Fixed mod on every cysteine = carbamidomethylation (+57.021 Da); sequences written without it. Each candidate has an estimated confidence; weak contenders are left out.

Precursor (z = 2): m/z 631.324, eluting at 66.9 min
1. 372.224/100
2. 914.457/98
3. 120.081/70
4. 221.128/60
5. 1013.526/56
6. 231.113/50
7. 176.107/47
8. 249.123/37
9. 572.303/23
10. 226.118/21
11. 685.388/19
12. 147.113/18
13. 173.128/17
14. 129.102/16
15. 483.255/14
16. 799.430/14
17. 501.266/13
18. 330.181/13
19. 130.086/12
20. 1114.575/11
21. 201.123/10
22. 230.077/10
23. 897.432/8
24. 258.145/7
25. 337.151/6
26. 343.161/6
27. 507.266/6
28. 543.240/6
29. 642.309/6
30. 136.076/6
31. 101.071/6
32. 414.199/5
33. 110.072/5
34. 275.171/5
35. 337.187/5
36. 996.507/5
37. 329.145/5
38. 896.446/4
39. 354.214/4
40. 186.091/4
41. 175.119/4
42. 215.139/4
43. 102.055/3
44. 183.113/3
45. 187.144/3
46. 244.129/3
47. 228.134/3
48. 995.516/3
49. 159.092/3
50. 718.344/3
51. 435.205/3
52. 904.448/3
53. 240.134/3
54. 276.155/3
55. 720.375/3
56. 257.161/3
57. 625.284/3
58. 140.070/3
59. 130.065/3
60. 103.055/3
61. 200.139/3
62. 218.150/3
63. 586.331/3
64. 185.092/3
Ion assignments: 147.11: y1, 275.17: y2, 372.22: y3, 501.27: y4, 572.30: y5, 685.39: y6, 799.43: y7, 914.46: y8, 1013.53: y9, 507.27: y9^2, 1114.58: y10, 249.12: b2, 129.10: y1-H2O, 130.09: y1-NH3, 257.16: y2-H2O, 258.15: y2-NH3, 354.21: y3-H2O, 483.26: y4-H2O, 896.45: y8-H2O, 897.43: y8-NH3, 995.52: y9-H2O, 996.51: y9-NH3, 231.11: b2-H2O, 330.18: b3-H2O, 221.13: a2, 173.13: int. TV-CO, 183.11: int. TV-H2O, 200.14: int. NL-CO, 201.12: int. TV, 226.12: int. PQ, 228.13: int. NL, 230.08: int. N[+0.9840]N, 329.15: int. VN[+0.9840]N, 343.16: int. N[+0.9840]NL, 414.20: int. N[+0.9840]NLA, 101.07: immonium Q, 102.06: immonium E, 120.08: immonium F
Hits:
#1 FTVN[+0.9840]NLAEPQK (98%)
Mods: deamidation on N4; Elemental formula: C56H88N14O19; Backbone bonds with an ion: 10 of 10; Organism: Homo sapiens

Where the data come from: The sample material stems from Homo sapiens. Protein digestion was performed with trypsin. Dissociation method: HCD.